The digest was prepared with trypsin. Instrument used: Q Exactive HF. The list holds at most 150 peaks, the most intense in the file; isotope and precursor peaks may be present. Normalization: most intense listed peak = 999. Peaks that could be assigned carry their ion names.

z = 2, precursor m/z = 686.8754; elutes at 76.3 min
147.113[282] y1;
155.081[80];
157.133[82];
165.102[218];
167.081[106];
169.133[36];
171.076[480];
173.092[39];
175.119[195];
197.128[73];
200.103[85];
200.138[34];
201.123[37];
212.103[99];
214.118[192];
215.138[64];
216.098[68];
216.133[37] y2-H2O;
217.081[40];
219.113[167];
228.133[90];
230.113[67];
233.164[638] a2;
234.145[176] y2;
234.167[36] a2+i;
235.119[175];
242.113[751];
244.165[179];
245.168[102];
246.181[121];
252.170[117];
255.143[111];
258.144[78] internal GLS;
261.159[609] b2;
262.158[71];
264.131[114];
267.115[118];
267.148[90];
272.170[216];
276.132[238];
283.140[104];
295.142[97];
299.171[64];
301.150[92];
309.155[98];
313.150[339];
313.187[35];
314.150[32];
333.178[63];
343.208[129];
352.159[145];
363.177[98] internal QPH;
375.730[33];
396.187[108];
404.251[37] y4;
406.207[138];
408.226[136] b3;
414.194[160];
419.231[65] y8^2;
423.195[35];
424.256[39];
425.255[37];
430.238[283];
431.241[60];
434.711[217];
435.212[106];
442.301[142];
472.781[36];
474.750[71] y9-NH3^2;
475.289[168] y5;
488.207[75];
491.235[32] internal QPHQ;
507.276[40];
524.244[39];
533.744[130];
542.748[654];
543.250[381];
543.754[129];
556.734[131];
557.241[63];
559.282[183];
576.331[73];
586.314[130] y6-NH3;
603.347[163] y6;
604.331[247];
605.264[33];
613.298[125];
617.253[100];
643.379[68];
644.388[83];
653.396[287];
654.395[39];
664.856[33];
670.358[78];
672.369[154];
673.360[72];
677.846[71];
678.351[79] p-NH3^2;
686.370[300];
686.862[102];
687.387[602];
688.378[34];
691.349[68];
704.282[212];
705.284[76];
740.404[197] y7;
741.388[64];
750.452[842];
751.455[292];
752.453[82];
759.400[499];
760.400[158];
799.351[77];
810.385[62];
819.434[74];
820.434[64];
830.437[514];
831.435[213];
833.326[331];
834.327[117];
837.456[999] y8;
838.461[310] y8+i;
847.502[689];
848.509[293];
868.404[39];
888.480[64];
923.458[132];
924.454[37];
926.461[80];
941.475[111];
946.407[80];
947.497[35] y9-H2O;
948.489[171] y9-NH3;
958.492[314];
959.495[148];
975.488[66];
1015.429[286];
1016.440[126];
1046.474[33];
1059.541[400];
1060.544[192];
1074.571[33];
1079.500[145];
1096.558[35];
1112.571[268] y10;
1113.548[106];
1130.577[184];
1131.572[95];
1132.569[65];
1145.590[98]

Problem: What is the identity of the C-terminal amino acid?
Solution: Lysine, i.e. K.

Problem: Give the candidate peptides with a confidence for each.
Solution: LFFQPHQAGLSK (high, 99%)

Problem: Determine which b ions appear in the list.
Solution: b2 and b3.

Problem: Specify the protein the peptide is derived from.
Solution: Ubiquitin-like modifier-activating enzyme 5 (UBA5, Q9GZZ9), residues 116 to 127.

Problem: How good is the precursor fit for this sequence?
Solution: The mass error is +4.6 ppm, as the calculated m/z is 686.8722.